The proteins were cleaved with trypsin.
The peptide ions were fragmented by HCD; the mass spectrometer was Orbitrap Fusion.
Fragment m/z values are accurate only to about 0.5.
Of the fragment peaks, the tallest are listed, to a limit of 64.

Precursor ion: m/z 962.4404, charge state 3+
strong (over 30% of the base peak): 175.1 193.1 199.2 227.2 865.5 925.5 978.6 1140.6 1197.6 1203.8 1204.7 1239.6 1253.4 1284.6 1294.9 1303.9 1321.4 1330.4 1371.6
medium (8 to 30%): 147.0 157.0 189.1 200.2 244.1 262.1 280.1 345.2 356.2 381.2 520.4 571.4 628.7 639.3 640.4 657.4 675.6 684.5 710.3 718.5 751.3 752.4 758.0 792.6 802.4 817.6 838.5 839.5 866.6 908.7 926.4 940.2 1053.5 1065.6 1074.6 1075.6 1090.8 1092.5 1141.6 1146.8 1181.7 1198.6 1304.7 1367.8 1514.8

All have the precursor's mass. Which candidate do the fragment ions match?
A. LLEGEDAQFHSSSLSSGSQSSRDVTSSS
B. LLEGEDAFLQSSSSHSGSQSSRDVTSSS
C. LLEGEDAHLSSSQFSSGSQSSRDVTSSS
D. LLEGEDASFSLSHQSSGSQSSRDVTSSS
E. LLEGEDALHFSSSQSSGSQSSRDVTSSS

C; LLEGEDAHLSSSQFSSGSQSSRDVTSSS.

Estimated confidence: high, 99%
Peak assignments: y(2) at 193.1; y(3) at 280.1; y(4) at 381.2; y(7) at 751.3; y(8) at 838.5; y(9) at 925.5; y(10) at 1053.5; y(11) at 1140.6; y(12) at 1197.6; y(13) at 1284.6; y(14) at 1371.6; y(26)++ at 1330.4; b(2) at 227.2; b(3) at 356.2; b(6) at 657.4; b(8) at 865.5; b(9) at 978.6; b(10) at 1065.6; b(12) at 1239.6; b(13) at 1367.8; b(13)++ at 684.5; b(14) at 1514.8; b(14)++ at 758.0; b(23)++ at 1203.8; b(24)++ at 1253.4; b(25)++ at 1303.9; y(3)-H2O at 262.1; b(6)-H2O at 639.3; b(7)-H2O at 710.3; b(15)-H2O++ at 792.6; b(25)-H2O++ at 1294.9; a(2) at 199.2; y(8) 13C at 839.5; b(8) 13C at 866.6; y(9) 13C at 926.4; y(11) 13C at 1141.6; y(12) 13C at 1198.6